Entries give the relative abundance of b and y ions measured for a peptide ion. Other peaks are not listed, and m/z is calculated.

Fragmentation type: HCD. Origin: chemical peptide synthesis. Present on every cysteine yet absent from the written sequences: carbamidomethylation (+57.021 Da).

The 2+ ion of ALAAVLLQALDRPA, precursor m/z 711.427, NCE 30
(185.128,290) "b(2)"
(187.108,420) "y(2)"
(256.166,559) "b(3)"
(327.203,669) "b(4)"
(343.209,280) "y(3)"
(426.271,569) "b(5)"
(442.253,20) "y(8)(2+)"
(458.236,310) "y(4)"
(539.355,430) "b(6)"
(571.320,290) "y(5)"
(642.357,529) "y(6)"
(652.439,130) "b(7)"
(770.416,799) "y(7)"
(780.498,70) "b(8)"
(851.535,70) "b(9)"
(883.500,909) "y(8)"
(964.619,20) "b(10)"
(996.584,999) "y(9)"
(1095.652,360) "y(10)"
(1166.689,160) "y(11)"
(1235.747,270) "b(12)"
(1237.726,190) "y(12)"

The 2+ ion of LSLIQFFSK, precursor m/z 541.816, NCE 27
(147.113,60) "y(1)"
(201.123,599) "b(2)"
(234.145,150) "y(2)"
(314.207,240) "b(3)"
(328.674,10) "y(5)(2+)"
(381.213,140) "y(3)"
(385.216,60) "y(6)(2+)"
(427.292,60) "b(4)"
(441.758,190) "y(7)(2+)"
(485.274,30) "y(8)(2+)"
(528.282,320) "y(4)"
(555.350,20) "b(5)"
(656.340,929) "y(5)"
(702.419,10) "b(6)"
(769.424,999) "y(6)"
(882.508,949) "y(7)"
(969.540,839) "y(8)"

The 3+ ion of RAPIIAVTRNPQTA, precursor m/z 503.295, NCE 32
(191.103,290) "y(2)"
(228.146,60) "b(2)"
(276.187,50) "b(5)(2+)"
(311.705,140) "b(6)(2+)"
(361.240,30) "b(7)(2+)"
(416.214,40) "y(4)"
(438.282,869) "b(4)"
(489.814,220) "b(9)(2+)"
(546.835,529) "b(10)(2+)"
(551.366,589) "b(5)"
(595.362,70) "b(11)(2+)"
(622.404,589) "b(6)"
(659.391,999) "b(12)(2+)"
(686.358,60) "y(6)"
(709.915,50) "b(13)(2+)"
(721.472,50) "b(7)"
(787.406,340) "y(7)"
(886.474,160) "y(8)"
(957.511,140) "y(9)"

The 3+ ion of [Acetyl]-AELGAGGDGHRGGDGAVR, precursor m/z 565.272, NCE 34
(175.119,50) "y(1)"
(243.098,230) "b(2)"
(356.182,70) "b(3)"
(394.212,10) "y(8)(2+)"
(402.246,130) "y(4)"
(413.203,70) "b(4)"
(462.742,10) "y(9)(2+)"
(491.252,260) "y(10)(2+)"
(548.766,20) "y(11)(2+)"
(577.276,60) "y(12)(2+)"
(605.787,310) "y(13)(2+)"
(631.316,30) "y(7)"
(641.306,210) "y(14)(2+)"
(669.817,999) "y(15)(2+)"
(726.359,200) "y(16)(2+)"
(790.880,20) "y(17)(2+)"

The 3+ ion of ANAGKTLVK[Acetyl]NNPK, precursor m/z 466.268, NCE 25
(186.087,300) "b(2)"
(244.166,50) "y(2)"
(257.124,40) "b(3)"
(321.682,70) "y(5)(2+)"
(358.208,40) "y(3)"
(371.216,110) "y(6)(2+)"
(427.758,10) "y(7)(2+)"
(472.251,170) "y(4)"
(478.282,20) "y(8)(2+)"
(542.330,80) "y(9)(2+)"
(570.840,450) "y(10)(2+)"
(606.359,999) "y(11)(2+)"
(642.357,400) "y(5)"
(656.373,40) "b(7)"
(663.380,240) "y(12)(2+)"
(741.425,140) "y(6)"
(755.441,50) "b(8)"
(854.509,50) "y(7)"
(955.557,100) "y(8)"

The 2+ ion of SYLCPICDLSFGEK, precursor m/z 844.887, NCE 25
(147.113,20) "y(1)"
(251.103,320) "b(2)"
(333.177,30) "y(3)"
(364.187,270) "b(3)"
(480.245,20) "y(4)"
(524.217,140) "b(4)"
(567.277,40) "y(5)"
(583.282,180) "y(10)(2+)"
(663.297,410) "y(11)(2+)"
(680.361,30) "y(6)"
(719.839,60) "y(12)(2+)"
(734.354,20) "b(6)"
(795.388,40) "y(7)"
(955.419,120) "y(8)"
(1068.503,30) "y(9)"
(1165.556,999) "y(10)"
(1325.586,230) "y(11)"
(1438.671,50) "y(12)"

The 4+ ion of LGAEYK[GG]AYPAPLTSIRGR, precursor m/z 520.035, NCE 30
(171.113,40) "b(2)"
(242.150,20) "b(3)"
(300.519,20) "y(8)(3+)"
(356.549,80) "y(10)(3+)"
(371.193,30) "b(4)"
(401.748,10) "y(7)(2+)"
(410.903,10) "y(11)(3+)"
(450.275,430) "y(8)(2+)"
(485.793,110) "y(9)(2+)"
(534.320,999) "y(10)(2+)"
(569.649,20) "y(14)(3+)"
(615.851,120) "y(11)(2+)"
(636.343,30) "y(16)(3+)"
(651.370,110) "y(12)(2+)"
(772.439,20) "y(13)(2+)"
(776.394,20) "b(6)"
(847.431,80) "b(7)"
(853.970,10) "y(14)(2+)"
(899.542,20) "y(8)"
(1010.494,20) "b(8)"

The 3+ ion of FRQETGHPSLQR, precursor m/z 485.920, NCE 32
(175.119,70) "y(1)"
(300.677,390) "y(5)(2+)"
(303.178,20) "y(2)"
(304.177,30) "b(2)"
(369.206,20) "y(6)(2+)"
(416.262,80) "y(3)"
(428.707,140) "b(7)(2+)"
(448.241,20) "y(8)(2+)"
(477.233,20) "b(8)(2+)"
(503.294,270) "y(4)"
(520.749,20) "b(9)(2+)"
(561.278,50) "b(4)"
(577.291,10) "b(10)(2+)"
(600.346,999) "y(5)"
(662.326,40) "b(5)"
(719.347,470) "b(6)"
(856.406,210) "b(7)"